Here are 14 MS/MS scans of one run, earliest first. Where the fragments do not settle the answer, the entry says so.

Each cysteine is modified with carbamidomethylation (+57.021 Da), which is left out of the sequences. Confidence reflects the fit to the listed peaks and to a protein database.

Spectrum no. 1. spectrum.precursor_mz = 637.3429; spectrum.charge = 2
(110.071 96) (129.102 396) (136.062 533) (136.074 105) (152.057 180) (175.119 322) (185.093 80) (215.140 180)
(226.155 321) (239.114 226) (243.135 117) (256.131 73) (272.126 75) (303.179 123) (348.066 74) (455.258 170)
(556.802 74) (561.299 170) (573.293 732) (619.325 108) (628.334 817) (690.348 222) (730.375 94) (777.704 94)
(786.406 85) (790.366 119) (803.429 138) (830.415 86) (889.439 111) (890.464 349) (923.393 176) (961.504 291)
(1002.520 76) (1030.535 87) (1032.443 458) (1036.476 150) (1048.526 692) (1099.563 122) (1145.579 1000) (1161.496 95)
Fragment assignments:
m/z 175.119: y1
m/z 185.093: int. PS
m/z 215.140: int. LE-CO
m/z 226.155: b2
m/z 243.135: int. LE
m/z 256.131: int. PSA
m/z 561.299: y5
m/z 573.293: y11^2+
m/z 628.334: precursor-H2O^2+
m/z 690.348: y6
m/z 786.406: y7-NH3
m/z 803.429: y7
m/z 890.464: y8
m/z 961.504: y9
m/z 1048.526: y10
m/z 1099.563: b11
m/z 1145.579: y11
Top candidate: KPSASLEATVDR (99%)
Monoisotopic mass: 1272.6674 Da | Precursor mass error: +3.0 ppm | Intensity explained: 61%

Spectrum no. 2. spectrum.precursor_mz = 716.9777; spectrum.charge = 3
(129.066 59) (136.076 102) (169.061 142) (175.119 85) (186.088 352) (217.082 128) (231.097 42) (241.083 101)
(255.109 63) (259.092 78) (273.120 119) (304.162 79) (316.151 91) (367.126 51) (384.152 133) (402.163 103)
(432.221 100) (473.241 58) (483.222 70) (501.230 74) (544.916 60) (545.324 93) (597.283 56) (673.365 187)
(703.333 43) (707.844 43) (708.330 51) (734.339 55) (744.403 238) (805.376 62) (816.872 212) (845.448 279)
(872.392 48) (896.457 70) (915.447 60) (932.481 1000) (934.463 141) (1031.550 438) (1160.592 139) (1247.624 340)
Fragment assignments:
m/z 136.076: Y immonium
m/z 231.097: a2
m/z 241.083: b2-H2O
m/z 259.092: b2
m/z 816.872: y14^2+
m/z 872.392: y15-H2O^2+
m/z 915.447: y7
Top candidate: EEEEPMDTSSVTHTEHYK (60%) / other (40%)
Further peaks fit a co-eluting peptide: GQSEVSTAQLQER (2+, m/z 716.85): y1 175.119, b2 186.088, b3 273.120, y2 304.162, b4 402.163, y3 432.221, b5 501.230, y5 673.365, y6 744.403, y7 845.448, y8 932.481, y9 1031.550, y10 1160.592, y11 1247.624

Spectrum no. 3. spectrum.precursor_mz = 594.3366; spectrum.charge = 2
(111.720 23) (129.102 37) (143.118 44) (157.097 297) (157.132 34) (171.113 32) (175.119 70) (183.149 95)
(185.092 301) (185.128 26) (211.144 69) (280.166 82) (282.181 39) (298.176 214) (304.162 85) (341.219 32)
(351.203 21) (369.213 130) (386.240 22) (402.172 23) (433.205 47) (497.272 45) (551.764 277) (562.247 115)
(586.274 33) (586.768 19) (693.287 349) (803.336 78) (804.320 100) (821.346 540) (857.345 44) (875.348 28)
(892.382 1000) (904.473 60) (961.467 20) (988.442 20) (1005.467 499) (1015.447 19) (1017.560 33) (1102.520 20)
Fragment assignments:
m/z 129.102: y1-H2O
m/z 143.118: a2
m/z 171.113: b2
m/z 341.219: y3
m/z 904.473: y7
m/z 1017.560: y8
Top candidate: GLLRIM(ox)M(ox)PPK (90%)
Monoisotopic mass: 1186.6566 Da | Precursor mass error: +1.7 ppm | Intensity explained: 5%
Further peaks fit a co-eluting peptide: SPLAQMEEER (2+, m/z 595.28): y1 175.119, b2 185.092, b3 298.176, y2 304.162, b4 369.213, y3 433.205, b5 497.272, y4 562.247, y5 693.287, y6 821.346, y7 892.382, y8 1005.467, y9 1102.520

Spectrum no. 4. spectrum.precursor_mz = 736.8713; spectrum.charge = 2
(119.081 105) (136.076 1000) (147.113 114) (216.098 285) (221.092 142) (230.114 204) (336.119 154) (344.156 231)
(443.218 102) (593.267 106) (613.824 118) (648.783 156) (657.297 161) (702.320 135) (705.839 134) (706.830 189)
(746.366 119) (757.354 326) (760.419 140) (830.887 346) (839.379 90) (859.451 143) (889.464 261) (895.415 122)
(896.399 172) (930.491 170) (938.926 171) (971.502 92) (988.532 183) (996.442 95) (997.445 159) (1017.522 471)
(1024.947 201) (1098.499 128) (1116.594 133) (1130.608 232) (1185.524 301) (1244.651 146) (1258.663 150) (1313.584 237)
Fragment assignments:
m/z 147.113: y1
m/z 702.320: b6-H2O
m/z 971.502: y8
Top candidate: LECVAFNHQNLK (60%) / other (40%)

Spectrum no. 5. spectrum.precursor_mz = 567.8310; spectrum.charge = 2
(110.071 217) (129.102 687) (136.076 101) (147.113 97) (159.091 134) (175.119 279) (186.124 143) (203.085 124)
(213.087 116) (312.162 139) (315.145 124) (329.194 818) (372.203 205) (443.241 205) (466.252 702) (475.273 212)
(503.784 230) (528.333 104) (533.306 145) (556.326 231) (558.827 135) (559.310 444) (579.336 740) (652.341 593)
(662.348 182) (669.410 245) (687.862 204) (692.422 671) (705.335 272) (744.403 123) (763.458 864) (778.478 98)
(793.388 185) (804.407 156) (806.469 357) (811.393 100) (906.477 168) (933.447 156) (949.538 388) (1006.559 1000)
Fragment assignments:
m/z 110.071: H immonium
m/z 159.091: W immonium
m/z 175.119: y1
m/z 186.124: b2
m/z 315.145: int. GWA
m/z 329.194: y3
m/z 372.203: b3
m/z 443.241: b4
m/z 466.252: y4
m/z 475.273: y8^2+
m/z 503.784: y9^2+
m/z 528.333: a5
m/z 556.326: b5
m/z 558.827: precursor-H2O^2+
m/z 579.336: y5
m/z 669.410: b6
m/z 692.422: y6
m/z 763.458: y7
m/z 778.478: a7
m/z 806.469: b7
m/z 949.538: y8
m/z 1006.559: y9
Top candidate: KGWALLHPGR (99%)
Monoisotopic mass: 1133.6458 Da | Precursor mass error: +1.5 ppm | Intensity explained: 67%

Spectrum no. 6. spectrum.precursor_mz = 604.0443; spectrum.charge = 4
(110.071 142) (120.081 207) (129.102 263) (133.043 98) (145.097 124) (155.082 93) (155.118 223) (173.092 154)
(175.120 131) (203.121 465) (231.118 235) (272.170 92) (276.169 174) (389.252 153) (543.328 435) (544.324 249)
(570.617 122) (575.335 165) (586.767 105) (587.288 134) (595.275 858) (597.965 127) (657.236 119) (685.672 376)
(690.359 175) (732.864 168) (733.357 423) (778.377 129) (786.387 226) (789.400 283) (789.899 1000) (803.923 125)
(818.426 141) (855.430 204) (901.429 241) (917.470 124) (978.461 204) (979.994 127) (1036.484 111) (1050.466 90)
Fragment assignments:
m/z 110.071: H immonium
m/z 120.081: F immonium
m/z 129.102: y1-H2O
m/z 133.043: C(cam) immonium
m/z 145.097: a2
m/z 155.082: b2-H2O
m/z 173.092: b2
m/z 685.672: y19^3+
m/z 778.377: y14^2+
m/z 901.429: y16^2+
Top candidate: ATGEPGVFVCTHHSSEVTSVSPK (60%) / other (40%)

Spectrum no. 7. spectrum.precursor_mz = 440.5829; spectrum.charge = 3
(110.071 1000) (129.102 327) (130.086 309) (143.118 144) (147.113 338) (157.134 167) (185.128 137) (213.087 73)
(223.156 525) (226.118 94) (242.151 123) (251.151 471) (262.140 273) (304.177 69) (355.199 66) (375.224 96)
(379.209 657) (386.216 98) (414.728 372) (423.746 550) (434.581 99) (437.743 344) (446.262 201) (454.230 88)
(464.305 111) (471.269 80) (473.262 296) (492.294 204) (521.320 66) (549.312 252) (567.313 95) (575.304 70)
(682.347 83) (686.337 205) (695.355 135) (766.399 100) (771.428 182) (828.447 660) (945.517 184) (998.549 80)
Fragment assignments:
m/z 129.102: y1-H2O
m/z 130.086: y1-NH3
m/z 147.113: y1
m/z 262.140: y2
m/z 375.224: y3
m/z 434.581: precursor-H2O^3+
m/z 437.743: b7^2+
m/z 446.262: y4
m/z 473.262: b8^2+
m/z 945.517: b8
Top candidate: KFREELAALDK (90%)
Monoisotopic mass: 1318.7245 Da | Precursor mass error: +1.8 ppm | Intensity explained: 26%

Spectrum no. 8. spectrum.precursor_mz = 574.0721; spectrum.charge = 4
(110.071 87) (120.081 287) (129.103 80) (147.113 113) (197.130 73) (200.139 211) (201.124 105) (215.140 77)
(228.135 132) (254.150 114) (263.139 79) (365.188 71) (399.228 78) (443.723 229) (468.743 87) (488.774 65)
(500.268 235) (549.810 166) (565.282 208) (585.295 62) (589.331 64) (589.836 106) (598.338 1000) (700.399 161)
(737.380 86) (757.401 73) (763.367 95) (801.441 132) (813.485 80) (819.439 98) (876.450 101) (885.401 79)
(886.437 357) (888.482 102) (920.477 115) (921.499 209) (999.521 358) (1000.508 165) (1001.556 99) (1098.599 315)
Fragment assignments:
m/z 110.071: H immonium
m/z 120.081: F immonium
m/z 129.103: y1-H2O
m/z 147.113: y1
m/z 197.130: int. VP
m/z 201.124: int. SL
m/z 215.140: int. TL
m/z 399.228: b11^3+
m/z 443.723: b8^2+
m/z 500.268: b9^2+
m/z 549.810: b10^2+
m/z 589.331: b11-H2O^2+
m/z 589.836: y11-NH3^2+
m/z 598.338: b11^2+
m/z 700.399: y6
m/z 757.401: b7
m/z 813.485: y7
m/z 886.437: b8
m/z 999.521: b9
m/z 1001.556: y9
m/z 1098.599: b10
Top candidate: KGHFSSLELVPPSTLTTTHLK (90%)
Monoisotopic mass: 2292.2478 Da | Precursor mass error: +5.0 ppm | Intensity explained: 65%

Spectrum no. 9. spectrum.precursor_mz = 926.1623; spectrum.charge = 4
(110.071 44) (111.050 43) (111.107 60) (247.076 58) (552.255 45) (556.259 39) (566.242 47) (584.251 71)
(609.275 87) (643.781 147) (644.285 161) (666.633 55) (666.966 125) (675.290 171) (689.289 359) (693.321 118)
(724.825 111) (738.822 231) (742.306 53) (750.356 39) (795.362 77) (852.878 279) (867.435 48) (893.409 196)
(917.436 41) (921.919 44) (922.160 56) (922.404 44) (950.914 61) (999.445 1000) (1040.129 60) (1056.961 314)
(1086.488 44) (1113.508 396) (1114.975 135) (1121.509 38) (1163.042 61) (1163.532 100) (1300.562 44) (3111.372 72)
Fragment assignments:
m/z 110.071: H immonium
m/z 247.076: b2
m/z 552.255: b10^2+
m/z 556.259: a5
m/z 566.242: b5-H2O
m/z 584.251: b5
m/z 609.275: b11^2+
m/z 666.633: y16^3+
m/z 666.966: y16^3+ isotope
m/z 689.289: b12^2+
m/z 693.321: int. PPAYTY
m/z 738.822: b13^2+
m/z 795.362: b14^2+
m/z 852.878: b15^2+
m/z 867.435: y7
m/z 893.409: y14^2+
m/z 917.436: b8
m/z 921.919: precursor-NH3^4+
m/z 950.914: y15^2+
m/z 999.445: y16^2+
m/z 1040.129: y26^3+
m/z 1056.961: y17^2+
m/z 1113.508: y18^2+
m/z 1163.042: y19^2+
Top candidate: MDLSHPVHADNCVLDPDTGECWREPPAYTYR (90%)
Monoisotopic mass: 3700.6133 Da | Precursor mass error: +1.8 ppm | Intensity explained: 75%

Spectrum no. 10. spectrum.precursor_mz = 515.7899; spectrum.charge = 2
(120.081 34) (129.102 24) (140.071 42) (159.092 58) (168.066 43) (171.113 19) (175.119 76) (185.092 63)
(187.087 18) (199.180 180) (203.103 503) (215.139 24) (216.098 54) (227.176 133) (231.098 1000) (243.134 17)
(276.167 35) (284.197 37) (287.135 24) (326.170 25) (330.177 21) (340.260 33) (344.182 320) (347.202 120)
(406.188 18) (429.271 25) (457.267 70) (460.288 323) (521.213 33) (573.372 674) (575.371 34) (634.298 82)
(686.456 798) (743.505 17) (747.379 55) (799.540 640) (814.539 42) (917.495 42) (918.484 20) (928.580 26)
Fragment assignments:
m/z 171.113: b2
m/z 175.119: y1
m/z 284.197: b3
m/z 406.188: y3
m/z 521.213: y4
m/z 634.298: y5
m/z 747.379: y6
m/z 917.495: y8
Top candidate: LGLLLDCAR (90%)
Monoisotopic mass: 1029.5641 Da | Precursor mass error: +1.1 ppm | Intensity explained: 6%
Further peaks fit a co-eluting peptide: TEIIILATR (2+, m/z 515.32): b2 231.098, y2 276.167, b3 344.182, y3 347.202, b4 457.267, y4 460.288, y5 573.372, y6 686.456, y7 799.540, y8 928.580

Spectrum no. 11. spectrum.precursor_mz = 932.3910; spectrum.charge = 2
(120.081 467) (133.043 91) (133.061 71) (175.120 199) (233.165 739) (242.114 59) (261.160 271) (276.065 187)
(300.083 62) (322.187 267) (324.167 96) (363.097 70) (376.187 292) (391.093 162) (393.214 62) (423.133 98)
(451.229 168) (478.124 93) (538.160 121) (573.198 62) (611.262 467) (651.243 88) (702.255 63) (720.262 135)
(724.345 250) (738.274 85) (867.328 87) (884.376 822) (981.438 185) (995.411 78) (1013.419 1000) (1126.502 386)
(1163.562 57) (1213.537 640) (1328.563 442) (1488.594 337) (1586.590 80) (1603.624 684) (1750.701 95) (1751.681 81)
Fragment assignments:
m/z 120.081: F immonium
m/z 133.043: C(cam) immonium
m/z 175.120: y1
m/z 233.165: a2
m/z 261.160: b2
m/z 276.065: int. DC
m/z 322.187: y2
m/z 363.097: int. CDS
m/z 376.187: b3
m/z 391.093: int. DCD
m/z 423.133: int. FDC
m/z 451.229: y3
m/z 478.124: int. DCDS
m/z 538.160: int. FDCD
m/z 611.262: y4
m/z 651.243: b5
m/z 720.262: b6-H2O
m/z 724.345: y5
m/z 738.274: b6
m/z 867.328: y13-NH3^2+
m/z 884.376: y6
m/z 995.411: y7-H2O
m/z 1013.419: y7
m/z 1126.502: y8
m/z 1213.537: y9
m/z 1328.563: y10
m/z 1488.594: y11
m/z 1586.590: y12-NH3
m/z 1603.624: y12
m/z 1750.701: y13
Top candidate: IFDCDSLECLCEFR (99%)
Monoisotopic mass: 1862.7637 Da | Precursor mass error: +2.0 ppm | Intensity explained: 92%

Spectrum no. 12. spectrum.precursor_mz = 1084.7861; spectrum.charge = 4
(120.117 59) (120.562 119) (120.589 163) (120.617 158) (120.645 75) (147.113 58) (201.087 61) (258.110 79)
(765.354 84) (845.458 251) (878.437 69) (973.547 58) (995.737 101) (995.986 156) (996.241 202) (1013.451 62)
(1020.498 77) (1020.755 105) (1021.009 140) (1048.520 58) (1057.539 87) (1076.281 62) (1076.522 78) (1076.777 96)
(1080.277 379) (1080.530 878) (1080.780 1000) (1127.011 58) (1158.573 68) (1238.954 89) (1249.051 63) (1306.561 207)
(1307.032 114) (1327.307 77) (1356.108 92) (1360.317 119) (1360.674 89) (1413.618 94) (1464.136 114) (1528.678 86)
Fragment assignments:
m/z 147.113: y1
m/z 258.110: b2
m/z 845.458: y7
m/z 973.547: y8
m/z 995.737: y33^4+
m/z 995.986: y33^4+ isotope
m/z 996.241: y33^4+ 2nd isotope
m/z 1013.451: b8
m/z 1080.277: precursor-H2O^4+
m/z 1080.530: precursor-NH3^4+
m/z 1080.780: precursor-NH3^4+ isotope
m/z 1327.307: y33^3+
m/z 1360.317: y34^3+
m/z 1528.678: b12-H2O
Top candidate: EQVHEDQFWLSFEGRPMEDKELLGEYGLKPQCTVIK (60%) / other (40%)

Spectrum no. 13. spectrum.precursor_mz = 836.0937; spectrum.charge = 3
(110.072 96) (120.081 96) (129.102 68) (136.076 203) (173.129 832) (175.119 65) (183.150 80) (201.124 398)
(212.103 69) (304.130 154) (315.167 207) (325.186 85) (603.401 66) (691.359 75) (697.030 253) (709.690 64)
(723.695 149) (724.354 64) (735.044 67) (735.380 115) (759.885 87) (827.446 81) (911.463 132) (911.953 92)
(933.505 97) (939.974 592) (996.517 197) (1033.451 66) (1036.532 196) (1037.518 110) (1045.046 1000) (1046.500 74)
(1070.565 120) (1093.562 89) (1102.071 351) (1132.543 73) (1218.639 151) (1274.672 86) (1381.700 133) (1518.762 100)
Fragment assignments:
m/z 110.072: H immonium
m/z 136.076: Y immonium
m/z 175.119: y1
m/z 304.130: b3-H2O
m/z 735.380: y12^2+
m/z 1036.532: y17^2+
m/z 1037.518: b9
m/z 1518.762: b13-H2O
Top candidate: GTYLPQTYIIQEEMVVTEHVR (60%) / other (40%)

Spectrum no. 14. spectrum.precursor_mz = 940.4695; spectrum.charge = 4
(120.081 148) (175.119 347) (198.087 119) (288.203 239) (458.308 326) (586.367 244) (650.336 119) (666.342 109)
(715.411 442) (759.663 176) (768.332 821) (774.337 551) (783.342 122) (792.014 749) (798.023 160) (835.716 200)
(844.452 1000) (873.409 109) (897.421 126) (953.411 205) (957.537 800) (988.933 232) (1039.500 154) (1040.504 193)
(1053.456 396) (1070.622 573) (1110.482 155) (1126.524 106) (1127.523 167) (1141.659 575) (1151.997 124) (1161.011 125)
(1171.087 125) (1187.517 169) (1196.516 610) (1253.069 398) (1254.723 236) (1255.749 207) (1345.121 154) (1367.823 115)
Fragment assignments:
m/z 175.119: y1
m/z 288.203: y2
m/z 458.308: y4
m/z 586.367: y5
m/z 715.411: y6
m/z 774.337: b21^3+
m/z 798.023: b22^3+
m/z 835.716: b23^3+
m/z 844.452: y7
m/z 873.409: b24^3+
m/z 953.411: b17^2+
m/z 957.537: y8
m/z 988.933: b18^2+
m/z 1053.456: b19^2+
m/z 1070.622: y9
m/z 1110.482: b20^2+
m/z 1141.659: y10
m/z 1151.997: b21-H2O^2+
m/z 1161.011: b21^2+
m/z 1187.517: b22-H2O^2+
m/z 1196.516: b22^2+
m/z 1253.069: b23^2+
m/z 1345.121: b25^2+
m/z 1367.823: y12
Top candidate: SAHLCQPEGIHICDGTEAENTAILALLEEQGLIR (90%)
Monoisotopic mass: 3757.8404 Da | Precursor mass error: +2.3 ppm | Intensity explained: 69%

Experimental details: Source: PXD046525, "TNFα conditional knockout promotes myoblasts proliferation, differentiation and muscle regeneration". Organism: Mus musculus. The study asks how loss of TNFα in muscle affects myoblast differentiation and which proteins in the TNFα pathway change. Primary myoblasts from floxed control and TNFα conditional knockout mice were differentiated for 2 days, and their nuclear and cytoplasmic proteins were profiled separately. Nuclear/cytoplasmic protein kit extraction, sonication, acetone precipitation, trypsin digestion, DTT/IAA; nanoLC (EASY-nLC 1200, 25 cm C18, 90 min gradient) on Orbitrap Exploris 480 with FAIMS (-45/-65 V), DDA top-25 HCD. Experimental condition: material: primary myoblasts; genotype: floxed control (Tnf flox); time: 2 days differentiation; extract: nuclear protein fraction. Proteins were cut into peptides with trypsin. Which instrument and fragmentation? Orbitrap Exploris 480 and HCD.